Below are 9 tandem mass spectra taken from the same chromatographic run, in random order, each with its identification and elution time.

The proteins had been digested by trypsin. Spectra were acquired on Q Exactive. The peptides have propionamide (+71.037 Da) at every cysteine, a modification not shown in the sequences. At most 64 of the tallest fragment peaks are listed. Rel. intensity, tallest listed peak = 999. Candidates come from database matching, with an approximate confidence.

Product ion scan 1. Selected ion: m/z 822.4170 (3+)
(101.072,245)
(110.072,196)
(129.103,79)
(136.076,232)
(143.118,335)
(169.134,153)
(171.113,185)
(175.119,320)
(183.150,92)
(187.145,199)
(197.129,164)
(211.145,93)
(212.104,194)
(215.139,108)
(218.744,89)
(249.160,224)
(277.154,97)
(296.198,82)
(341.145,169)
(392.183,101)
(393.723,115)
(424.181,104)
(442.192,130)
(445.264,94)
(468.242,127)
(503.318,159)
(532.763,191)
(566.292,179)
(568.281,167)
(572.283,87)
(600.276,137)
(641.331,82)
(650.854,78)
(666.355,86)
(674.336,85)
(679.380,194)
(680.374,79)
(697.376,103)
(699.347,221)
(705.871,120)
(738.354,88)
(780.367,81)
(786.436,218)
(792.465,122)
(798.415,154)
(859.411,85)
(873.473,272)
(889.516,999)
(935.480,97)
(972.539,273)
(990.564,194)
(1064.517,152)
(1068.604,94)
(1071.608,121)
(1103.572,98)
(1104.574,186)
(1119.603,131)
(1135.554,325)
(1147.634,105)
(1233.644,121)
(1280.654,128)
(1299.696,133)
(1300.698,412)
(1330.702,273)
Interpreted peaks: [(175.119, "y1 +R"), (566.292, "y4 +YID"), (679.380, "y5 +L"), (792.465, "y6 +L"), (889.516, "y7 +P"), (445.264, "y7++"), (990.564, "y8 +T"), (1119.603, "y9 +E"), (1233.644, "y10 +N"), (1330.702, "y11 +P"), (277.154, "b2 +LY"), (392.183, "b3 +D"), (600.276, "b5 +AH"), (699.347, "b6 +V"), (798.415, "b7 +V"), (935.480, "b8 +H"), (468.242, "b8++"), (1064.517, "b9 +E"), (532.763, "b9++"), (1135.554, "b10 +A"), (568.281, "b10++"), (738.354, "b13++ +PNE"), (780.367, "b14-NH3++"), (249.160, "a2"), (572.283, "a5"), (183.150, "internal-PL-CO"), (211.145, "internal-PL"), (212.104, "internal-PN"), (341.145, "internal-PNE"), (442.192, "internal-PNET"), (110.072, "Imm-H"), (136.076, "Imm-Y")]
Top hit: LYDAHVVHEAPNETPLLYIDR
Certainty: highly likely, 90%
Recorded at 37.6 min

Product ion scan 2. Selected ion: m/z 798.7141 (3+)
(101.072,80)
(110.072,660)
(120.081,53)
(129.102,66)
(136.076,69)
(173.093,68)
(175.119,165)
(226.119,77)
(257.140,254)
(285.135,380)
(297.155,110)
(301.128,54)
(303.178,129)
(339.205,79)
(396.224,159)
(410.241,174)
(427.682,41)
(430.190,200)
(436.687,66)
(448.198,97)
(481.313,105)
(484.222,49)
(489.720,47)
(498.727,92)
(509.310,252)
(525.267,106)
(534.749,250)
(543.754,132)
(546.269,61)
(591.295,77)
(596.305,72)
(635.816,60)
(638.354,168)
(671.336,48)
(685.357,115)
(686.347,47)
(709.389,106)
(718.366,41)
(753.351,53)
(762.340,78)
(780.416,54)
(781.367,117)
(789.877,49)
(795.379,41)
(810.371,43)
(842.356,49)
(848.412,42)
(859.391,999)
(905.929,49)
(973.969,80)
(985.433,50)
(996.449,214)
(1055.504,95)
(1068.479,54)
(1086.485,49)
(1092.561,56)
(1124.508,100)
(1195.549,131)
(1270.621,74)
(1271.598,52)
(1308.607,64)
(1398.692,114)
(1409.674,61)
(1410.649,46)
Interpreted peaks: [(175.119, "y1 +R"), (303.178, "y2 +Q"), (546.269, "y4 +NE"), (762.340, "y6 +SE"), (859.391, "y7 +P"), (996.449, "y8 +H"), (498.727, "y8++"), (1124.508, "y9 +Q"), (1195.549, "y10 +A"), (1409.674, "y12 +TL"), (973.969, "y17++"), (1055.504, "y18++ +Y"), (285.135, "b2 +HF"), (448.198, "b3 +Y"), (436.687, "b7++"), (543.754, "b9++ +LT"), (1270.621, "b11 +LA"), (635.816, "b11++"), (1398.692, "b12 +Q"), (842.356, "y7-NH3"), (489.720, "y8-H2O++"), (427.682, "b7-H2O++"), (484.222, "b8-H2O++"), (1068.479, "b9-H2O"), (534.749, "b9-H2O++"), (591.295, "b10-H2O++"), (257.140, "a2"), (173.093, "internal-AT"), (301.128, "internal-YH"), (101.072, "Imm-Q"), (110.072, "Imm-H"), (120.081, "Imm-F"), (136.076, "Imm-Y")]
Top hit: HFYHDATLTLAQHPSENEQR
Certainty: almost certain, 99%
Recorded at 23.3 min

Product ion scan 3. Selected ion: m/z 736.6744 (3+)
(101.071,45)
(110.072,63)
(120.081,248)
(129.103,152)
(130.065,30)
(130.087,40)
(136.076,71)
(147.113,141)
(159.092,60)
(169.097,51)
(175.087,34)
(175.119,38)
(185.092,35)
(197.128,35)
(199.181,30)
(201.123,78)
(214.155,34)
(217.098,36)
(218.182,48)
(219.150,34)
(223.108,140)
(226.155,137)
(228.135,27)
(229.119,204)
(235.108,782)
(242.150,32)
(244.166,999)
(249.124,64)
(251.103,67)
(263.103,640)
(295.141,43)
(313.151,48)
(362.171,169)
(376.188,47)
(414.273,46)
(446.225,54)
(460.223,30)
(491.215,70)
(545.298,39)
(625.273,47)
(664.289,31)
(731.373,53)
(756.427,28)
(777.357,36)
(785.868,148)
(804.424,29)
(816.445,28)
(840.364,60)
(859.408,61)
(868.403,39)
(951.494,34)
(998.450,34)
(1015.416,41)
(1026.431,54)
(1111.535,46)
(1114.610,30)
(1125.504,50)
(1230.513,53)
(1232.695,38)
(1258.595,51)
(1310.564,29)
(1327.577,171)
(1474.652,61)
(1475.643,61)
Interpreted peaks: [(147.113, "y1 +K"), (244.166, "y2 +P"), (446.225, "y4 +SD"), (545.298, "y5 +V"), (731.373, "y6 +W"), (1258.595, "y10"), (785.868, "y13++ +PSQ"), (859.408, "y14++ +F"), (263.103, "b2 +DF"), (362.171, "b3 +V"), (491.215, "b4 +E"), (129.103, "y1-H2O"), (130.087, "y1-NH3"), (226.155, "y2-H2O"), (777.357, "y13-NH3++"), (235.108, "a2"), (185.092, "internal-PS"), (201.123, "internal-VE-CO"), (229.119, "internal-VE"), (295.141, "internal-PSQ-H2O"), (313.151, "internal-PSQ"), (376.188, "internal-FVE"), (460.223, "internal-FPSQ"), (101.071, "Imm-Q"), (110.072, "Imm-H"), (120.081, "Imm-F"), (159.092, "Imm-W")]
Top hit: DFVEFPSQFNEHWVSDPK
Certainty: almost certain, 99%
Recorded at 45.8 min

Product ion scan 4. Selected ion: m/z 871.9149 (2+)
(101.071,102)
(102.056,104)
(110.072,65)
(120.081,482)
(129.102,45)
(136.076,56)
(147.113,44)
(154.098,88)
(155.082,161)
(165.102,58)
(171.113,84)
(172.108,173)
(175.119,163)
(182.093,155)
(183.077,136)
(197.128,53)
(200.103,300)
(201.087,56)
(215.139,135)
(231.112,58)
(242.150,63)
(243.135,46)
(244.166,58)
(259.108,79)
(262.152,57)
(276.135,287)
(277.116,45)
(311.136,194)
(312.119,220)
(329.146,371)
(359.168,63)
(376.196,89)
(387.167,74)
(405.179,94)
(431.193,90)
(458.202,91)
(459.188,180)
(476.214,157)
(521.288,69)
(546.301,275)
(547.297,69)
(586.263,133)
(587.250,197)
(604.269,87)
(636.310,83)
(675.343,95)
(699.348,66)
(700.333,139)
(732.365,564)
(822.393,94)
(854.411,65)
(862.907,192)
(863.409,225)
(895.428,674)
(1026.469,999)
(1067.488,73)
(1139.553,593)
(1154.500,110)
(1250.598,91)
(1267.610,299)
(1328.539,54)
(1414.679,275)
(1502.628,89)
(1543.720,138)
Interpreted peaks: [(175.119, "y1 +R"), (262.152, "y2 +S"), (376.196, "y3 +N"), (546.301, "y5 +GI"), (675.343, "y6 +E"), (732.365, "y7 +G"), (895.428, "y8 +Y"), (1026.469, "y9 +M"), (1139.553, "y10 +I"), (1267.610, "y11 +Q"), (1414.679, "y12 +F"), (1543.720, "y13 +E"), (200.103, "b2 +QA"), (329.146, "b3 +E"), (476.214, "b4 +F"), (604.269, "b5 +Q"), (359.168, "y3-NH3"), (182.093, "b2-H2O"), (183.077, "b2-NH3"), (311.136, "b3-H2O"), (312.119, "b3-NH3"), (458.202, "b4-H2O"), (459.188, "b4-NH3"), (586.263, "b5-H2O"), (587.250, "b5-NH3"), (699.348, "b6-H2O"), (700.333, "b6-NH3"), (101.071, "a1"), (172.108, "a2"), (862.907, "p-H2O++"), (171.113, "internal-GI"), (201.087, "internal-AE"), (242.150, "internal-QI"), (276.135, "internal-FQ"), (387.167, "internal-EFQ-H2O"), (405.179, "internal-EFQ"), (102.056, "Imm-E"), (120.081, "Imm-F"), (136.076, "Imm-Y"), (863.409, "p-H2O++ isotope")]
Top hit: QAEFQIMYGEGINSR
Certainty: almost certain, 99%
Recorded at 38.8 min

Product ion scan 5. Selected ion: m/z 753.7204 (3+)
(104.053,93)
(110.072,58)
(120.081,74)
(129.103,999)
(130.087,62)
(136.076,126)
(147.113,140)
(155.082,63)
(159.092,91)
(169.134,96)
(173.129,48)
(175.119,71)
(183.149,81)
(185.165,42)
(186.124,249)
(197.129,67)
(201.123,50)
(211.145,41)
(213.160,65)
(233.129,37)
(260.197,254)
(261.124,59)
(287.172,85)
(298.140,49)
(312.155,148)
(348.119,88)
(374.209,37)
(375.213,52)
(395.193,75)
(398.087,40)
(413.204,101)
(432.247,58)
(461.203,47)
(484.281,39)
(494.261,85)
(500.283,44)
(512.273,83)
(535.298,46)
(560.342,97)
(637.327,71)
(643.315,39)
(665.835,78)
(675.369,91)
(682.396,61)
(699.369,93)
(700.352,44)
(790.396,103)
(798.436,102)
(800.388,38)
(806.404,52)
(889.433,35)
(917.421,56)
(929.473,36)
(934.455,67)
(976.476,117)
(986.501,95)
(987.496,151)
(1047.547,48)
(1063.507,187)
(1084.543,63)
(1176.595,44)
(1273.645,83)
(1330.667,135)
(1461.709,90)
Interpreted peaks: [(147.113, "y1 +K"), (260.197, "y2 +L"), (432.247, "y4 +GD"), (560.342, "y5 +K"), (675.369, "y6 +D"), (790.396, "y7 +D"), (976.476, "y8 +W"), (1063.507, "y9 +S"), (1176.595, "y10 +L"), (1273.645, "y11 +P"), (637.327, "y11++"), (1330.667, "y12 +G"), (665.835, "y12++"), (1461.709, "y13 +M"), (287.172, "b3 +TGK"), (699.369, "b7"), (798.436, "b8 +V"), (929.473, "b9 +M"), (986.501, "b10 +G"), (129.103, "y1-H2O"), (130.087, "y1-NH3"), (934.455, "b18-NH3++"), (312.155, "internal-PVD"), (413.204, "internal-PVDT"), (512.273, "internal-PVDTV"), (643.315, "internal-PVDTVM"), (104.053, "Imm-M"), (159.092, "Imm-W")]
Top hit: TGKPVDTVMGPLSWDDKGDLK
Certainty: almost certain, 99%
Recorded at 37.1 min

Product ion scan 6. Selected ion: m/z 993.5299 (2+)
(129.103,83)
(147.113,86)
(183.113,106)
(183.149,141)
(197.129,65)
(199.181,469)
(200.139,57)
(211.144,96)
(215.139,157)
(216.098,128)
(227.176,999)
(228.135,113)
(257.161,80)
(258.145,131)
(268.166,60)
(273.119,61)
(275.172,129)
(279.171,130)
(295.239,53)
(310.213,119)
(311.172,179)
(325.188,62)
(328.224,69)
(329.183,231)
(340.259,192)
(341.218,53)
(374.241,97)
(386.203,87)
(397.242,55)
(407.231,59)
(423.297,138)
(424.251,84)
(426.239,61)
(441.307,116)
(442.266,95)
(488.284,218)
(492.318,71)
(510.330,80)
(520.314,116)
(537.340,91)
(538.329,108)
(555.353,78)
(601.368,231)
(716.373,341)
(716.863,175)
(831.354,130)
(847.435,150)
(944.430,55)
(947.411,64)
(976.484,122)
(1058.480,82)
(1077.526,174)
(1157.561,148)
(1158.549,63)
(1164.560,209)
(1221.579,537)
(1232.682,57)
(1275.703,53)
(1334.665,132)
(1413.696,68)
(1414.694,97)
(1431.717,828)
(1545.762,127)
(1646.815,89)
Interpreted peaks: [(147.113, "y1 +K"), (275.172, "y2 +Q"), (374.241, "y3 +V"), (488.284, "y4 +N"), (601.368, "y5 +L"), (847.435, "y7 +MD"), (976.484, "y8 +E"), (1077.526, "y9 +T"), (1164.560, "y10 +S"), (1221.579, "y11 +G"), (1334.665, "y12 +L"), (1431.717, "y13 +P"), (1545.762, "y14 +N"), (1646.815, "y15 +T"), (227.176, "b2 +LL"), (340.259, "b3 +L"), (441.307, "b4 +T"), (555.353, "b5 +N"), (129.103, "y1-H2O"), (257.161, "y2-H2O"), (258.145, "y2-NH3"), (1413.696, "y13-H2O"), (1414.694, "y13-NH3"), (423.297, "b4-H2O"), (537.340, "b5-H2O"), (538.329, "b5-NH3"), (199.181, "a2"), (183.149, "internal-PL-CO"), (197.129, "internal-LT-H2O"), (200.139, "internal-LN-CO"), (211.144, "internal-PL"), (215.139, "internal-LT"), (216.098, "internal-TN"), (228.135, "internal-LN"), (268.166, "internal-PLG"), (310.213, "internal-LLT-H2O"), (311.172, "internal-LTN-H2O"), (325.188, "internal-NPL"), (328.224, "internal-LLT"), (329.183, "internal-LTN"), (426.239, "internal-LTNP"), (442.266, "internal-LLTN")]
Top hit: LLLTNPLGSTEMDLNVQK
Certainty: almost certain, 99%
Recorded at 47.7 min

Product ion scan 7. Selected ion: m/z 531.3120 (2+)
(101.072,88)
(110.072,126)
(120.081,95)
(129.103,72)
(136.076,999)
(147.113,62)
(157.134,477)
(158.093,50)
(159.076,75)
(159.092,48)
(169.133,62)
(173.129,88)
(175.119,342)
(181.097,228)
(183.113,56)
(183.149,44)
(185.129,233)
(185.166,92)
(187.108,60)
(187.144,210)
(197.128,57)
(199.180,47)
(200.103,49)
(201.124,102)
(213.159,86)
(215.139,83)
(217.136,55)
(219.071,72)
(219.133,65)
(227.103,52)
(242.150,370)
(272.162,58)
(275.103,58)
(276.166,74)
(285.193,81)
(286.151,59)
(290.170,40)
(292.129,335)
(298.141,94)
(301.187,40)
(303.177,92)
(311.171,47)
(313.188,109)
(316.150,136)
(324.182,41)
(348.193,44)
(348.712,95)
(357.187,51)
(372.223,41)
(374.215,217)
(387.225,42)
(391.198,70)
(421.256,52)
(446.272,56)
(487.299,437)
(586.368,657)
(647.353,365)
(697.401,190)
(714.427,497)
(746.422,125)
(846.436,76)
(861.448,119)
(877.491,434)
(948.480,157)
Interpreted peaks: [(175.119, "y1 +R"), (303.177, "y2 +Q"), (374.215, "y3 +A"), (487.299, "y4 +L"), (586.368, "y5 +V"), (714.427, "y6 +Q"), (877.491, "y7 +Y"), (185.129, "b2 +AL"), (348.193, "b3 +Y"), (158.093, "y1-NH3"), (286.151, "y2-NH3"), (357.187, "y3-NH3"), (697.401, "y6-NH3"), (157.134, "a2"), (185.166, "internal-VL-CO"), (200.103, "internal-AQ"), (213.159, "internal-VL"), (292.129, "internal-YQ"), (313.188, "internal-LAQ"), (391.198, "internal-YQV"), (101.072, "Imm-Q"), (136.076, "Imm-Y")]
Top hit: ALYQVLAQR
Certainty: almost certain, 99%
Likely also present: ISDVPEFVR (2+, m/z 531.29): b2 201.124, b3 316.150, y3 421.256, y5 647.353, y6 746.422, y7 861.448, y8 948.480
Recorded at 32.1 min

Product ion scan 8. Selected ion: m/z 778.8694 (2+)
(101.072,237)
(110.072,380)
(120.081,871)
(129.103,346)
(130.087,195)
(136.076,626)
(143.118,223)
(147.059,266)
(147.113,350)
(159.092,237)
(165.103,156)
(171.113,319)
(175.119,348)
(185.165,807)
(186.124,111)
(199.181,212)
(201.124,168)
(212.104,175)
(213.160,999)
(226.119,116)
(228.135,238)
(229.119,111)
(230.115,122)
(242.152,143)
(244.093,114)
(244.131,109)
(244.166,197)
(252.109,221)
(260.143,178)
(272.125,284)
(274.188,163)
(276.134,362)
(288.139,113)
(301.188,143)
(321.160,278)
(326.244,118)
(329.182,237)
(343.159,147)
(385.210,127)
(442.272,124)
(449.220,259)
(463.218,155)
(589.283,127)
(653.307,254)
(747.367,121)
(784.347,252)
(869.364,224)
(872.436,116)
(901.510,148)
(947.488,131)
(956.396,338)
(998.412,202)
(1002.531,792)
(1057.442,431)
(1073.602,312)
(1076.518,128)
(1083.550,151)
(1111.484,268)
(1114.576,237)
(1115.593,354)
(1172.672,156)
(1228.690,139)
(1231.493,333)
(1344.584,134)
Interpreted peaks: [(147.113, "y1 +K"), (321.160, "y2 +C"), (449.220, "y4 +GA"), (653.307, "y6 +GF"), (784.347, "y7 +M"), (956.396, "y9 +GD"), (1057.442, "y10 +T"), (1231.493, "y11 +C"), (1344.584, "y12 +L"), (213.160, "b2 +VL"), (326.244, "b3 +L"), (129.103, "y1-H2O"), (130.087, "y1-NH3"), (185.165, "a2"), (276.134, "internal-FGA"), (120.081, "Imm-F")]
Top hit: VLLCTGDMGFGACK
Certainty: almost certain, 99%
Likely also present: DGVLVATTVQEGVIR (2+, m/z 778.95): y1 175.119, b3 272.125, b4 385.210, y8 901.510, y10 1073.602, y11 1172.672
Recorded at 38.3 min

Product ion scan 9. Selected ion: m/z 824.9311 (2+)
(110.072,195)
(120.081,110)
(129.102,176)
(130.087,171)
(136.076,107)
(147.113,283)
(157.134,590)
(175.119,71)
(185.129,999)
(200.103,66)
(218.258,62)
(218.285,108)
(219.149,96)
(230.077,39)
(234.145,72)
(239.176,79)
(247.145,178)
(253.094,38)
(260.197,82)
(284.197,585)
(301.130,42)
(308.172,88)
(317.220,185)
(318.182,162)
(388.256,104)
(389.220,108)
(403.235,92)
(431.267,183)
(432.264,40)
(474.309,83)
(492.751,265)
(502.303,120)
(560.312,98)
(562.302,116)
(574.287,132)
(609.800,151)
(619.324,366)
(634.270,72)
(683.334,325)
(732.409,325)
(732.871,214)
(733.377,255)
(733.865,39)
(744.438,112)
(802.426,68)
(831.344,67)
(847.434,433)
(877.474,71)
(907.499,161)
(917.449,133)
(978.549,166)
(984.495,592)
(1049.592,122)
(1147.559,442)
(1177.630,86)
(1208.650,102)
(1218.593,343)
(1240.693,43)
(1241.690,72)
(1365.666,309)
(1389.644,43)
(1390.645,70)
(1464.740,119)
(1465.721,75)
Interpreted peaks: [(147.113, "y1 +K"), (260.197, "y2 +L"), (317.220, "y3 +G"), (388.256, "y4 +A"), (562.302, "y5 +C"), (619.324, "y6 +G"), (732.409, "y7 +I"), (847.434, "y8 +D"), (984.495, "y9 +H"), (492.751, "y9++"), (1147.559, "y10 +Y"), (574.287, "y10++"), (1218.593, "y11 +A"), (609.800, "y11++"), (1365.666, "y12 +F"), (683.334, "y12++"), (1464.740, "y13 +V"), (732.871, "y13++"), (185.129, "b2 +AI"), (284.197, "b3 +V"), (431.267, "b4 +F"), (502.303, "b5 +A"), (802.426, "b7 +YH"), (917.449, "b8 +D"), (129.102, "y1-H2O"), (130.087, "y1-NH3"), (157.134, "a2"), (474.309, "a5"), (219.149, "internal-VF-CO"), (247.145, "internal-VF"), (253.094, "internal-HD"), (301.130, "internal-YH"), (318.182, "internal-VFA"), (110.072, "Imm-H"), (120.081, "Imm-F"), (136.076, "Imm-Y"), (733.377, "y13++ isotope")]
Top hit: AIVFAYHDIGCAGLK
Certainty: almost certain, 99%
Likely also present: NDDEQAAYALGASLGR (2+, m/z 825.89): y1 175.119, b2 230.077, y6 560.312, y8 744.438, y9 907.499, y12 1177.630
Recorded at 37.2 min